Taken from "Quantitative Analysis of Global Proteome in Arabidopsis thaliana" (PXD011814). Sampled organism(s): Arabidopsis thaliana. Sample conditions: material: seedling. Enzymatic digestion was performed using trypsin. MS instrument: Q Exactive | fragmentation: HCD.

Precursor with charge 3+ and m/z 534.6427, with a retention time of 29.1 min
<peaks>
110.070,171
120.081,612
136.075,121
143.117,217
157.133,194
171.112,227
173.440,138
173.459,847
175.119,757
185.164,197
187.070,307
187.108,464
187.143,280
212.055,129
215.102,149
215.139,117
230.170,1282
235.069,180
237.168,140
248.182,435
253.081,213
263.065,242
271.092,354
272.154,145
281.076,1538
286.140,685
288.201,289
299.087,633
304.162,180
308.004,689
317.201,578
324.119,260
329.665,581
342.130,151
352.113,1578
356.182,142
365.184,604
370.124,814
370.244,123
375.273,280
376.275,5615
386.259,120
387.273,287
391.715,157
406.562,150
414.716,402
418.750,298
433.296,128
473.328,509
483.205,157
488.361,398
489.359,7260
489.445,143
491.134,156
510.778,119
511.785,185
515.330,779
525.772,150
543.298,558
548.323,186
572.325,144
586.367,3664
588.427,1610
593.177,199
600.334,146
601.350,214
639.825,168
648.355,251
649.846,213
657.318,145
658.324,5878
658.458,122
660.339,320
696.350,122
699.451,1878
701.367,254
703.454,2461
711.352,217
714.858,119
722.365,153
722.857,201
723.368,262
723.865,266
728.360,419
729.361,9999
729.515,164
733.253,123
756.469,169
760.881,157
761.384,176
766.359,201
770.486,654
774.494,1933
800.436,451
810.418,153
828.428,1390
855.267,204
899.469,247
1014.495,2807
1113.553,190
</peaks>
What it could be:
  [TMT6plex]-SPEDAVADVLK[TMT6plex] | confident
Molecular formula: C65[13C]8H122N14[15N]2O23
Explained intensity: 62%
Residues the ladder does not order: P2-E3
Interpreted peaks: int(AV-CO) at 143.12; int(AV) at 171.11; int(DA) at 187.07; int(DV-CO) at 187.11; int(DV) at 215.10; intact tag at 230.17; int(DAV) at 286.14; b1 at 317.20; int(PED-H2O) at 324.12; int(PED) at 342.13; y1 at 376.28; a2 at 386.26; y2 at 489.36; b3 at 543.30; y3 at 588.43; b4 at 658.32; a5 at 701.37; y4 at 703.45; b5-H2O at 711.35; b5 at 729.36; y5 at 774.49; a6 at 800.44; b6-H2O at 810.42; b6 at 828.43; b7 at 899.47; b8 at 1014.50; b9 at 1113.55